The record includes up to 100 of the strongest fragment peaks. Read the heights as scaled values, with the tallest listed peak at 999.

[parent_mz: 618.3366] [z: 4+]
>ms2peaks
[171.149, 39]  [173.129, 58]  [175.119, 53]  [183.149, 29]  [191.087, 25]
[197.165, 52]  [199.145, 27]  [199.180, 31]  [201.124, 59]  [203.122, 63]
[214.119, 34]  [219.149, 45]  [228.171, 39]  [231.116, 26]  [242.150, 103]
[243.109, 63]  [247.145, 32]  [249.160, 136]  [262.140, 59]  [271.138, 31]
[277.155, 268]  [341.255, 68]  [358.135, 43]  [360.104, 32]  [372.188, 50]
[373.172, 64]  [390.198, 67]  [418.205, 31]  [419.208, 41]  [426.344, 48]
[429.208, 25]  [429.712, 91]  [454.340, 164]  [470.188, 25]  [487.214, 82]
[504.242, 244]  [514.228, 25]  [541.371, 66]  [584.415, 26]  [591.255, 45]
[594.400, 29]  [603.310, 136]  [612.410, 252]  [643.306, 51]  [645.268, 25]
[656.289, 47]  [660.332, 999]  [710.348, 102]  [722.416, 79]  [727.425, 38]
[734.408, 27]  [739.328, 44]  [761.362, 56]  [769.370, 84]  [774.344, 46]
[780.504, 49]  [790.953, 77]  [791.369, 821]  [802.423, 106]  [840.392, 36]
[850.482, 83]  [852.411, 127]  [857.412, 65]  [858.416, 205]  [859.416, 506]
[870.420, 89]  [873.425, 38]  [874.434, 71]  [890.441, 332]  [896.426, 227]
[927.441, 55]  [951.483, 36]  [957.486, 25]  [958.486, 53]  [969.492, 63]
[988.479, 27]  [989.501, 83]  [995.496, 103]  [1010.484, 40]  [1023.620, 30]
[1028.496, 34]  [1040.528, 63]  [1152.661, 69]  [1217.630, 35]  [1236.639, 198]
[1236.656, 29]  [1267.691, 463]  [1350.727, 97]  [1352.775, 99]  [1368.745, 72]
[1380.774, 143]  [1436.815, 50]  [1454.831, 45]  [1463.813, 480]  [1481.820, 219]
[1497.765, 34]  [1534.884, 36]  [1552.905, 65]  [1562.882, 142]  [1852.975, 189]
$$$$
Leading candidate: KVLISAPAKDEDITVVMGVNQDK - high
PTMs: none
Formula: C107H184N28O36S
Calculated monoisotopic mass: 2469.3149 Da
Matched intensity: 58%
Backbone bonds with an ion: 18 of 22
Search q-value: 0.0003
Protein match: Glyceraldehyde-3-phosphate dehydrogenase 2 (gap2, A0ABY3Z951)
Residues: 117-139
Observed mass: 2469.317 Da
Fragment ions:
y(2)	262.140
y(3)	390.198
y(4)	504.242
y(5)	603.310
y(6)	660.332
y(7)	791.369
y(8)	890.441
y(9)	989.501
b(2)	228.171
b(3)	341.255
b(4)	454.340
b(5)	541.371
b(6)	612.410
b(8)	780.504
b(10)	1023.620
b(11)	1152.661
b(12)	1267.691
b(13)	1380.774
b(14)	1481.820
b(15)++	790.953
y(3)-H2O	372.188
y(3)-NH3	373.172
y(4)-NH3	487.214
y(6)-NH3	643.306
y(7)-NH3	774.344
b(6)-H2O	594.400
b(14)-H2O	1463.813
b(15)-H2O	1562.882
a(4)	426.344
a(6)	584.415
a(13)	1352.775
int. VV-CO	171.149
int. IS-CO	173.129
int. VV	199.145
int. IS	201.124
int. VM-CO	203.122
int. VN	214.119
int. VM	231.116
int. NQ	243.109
int. GVN	271.138
int. NQD	358.135
int. DED	360.104
int. PAKDED	656.289

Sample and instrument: Organism(s): Streptomyces rimosus subsp. rimosus. Experimental condition: material: cells. The proteins were cleaved with trypsin. Data were collected on Q Exactive HF. Processing: isotope clusters collapsed and converted to charge 1; other peaks left as measured.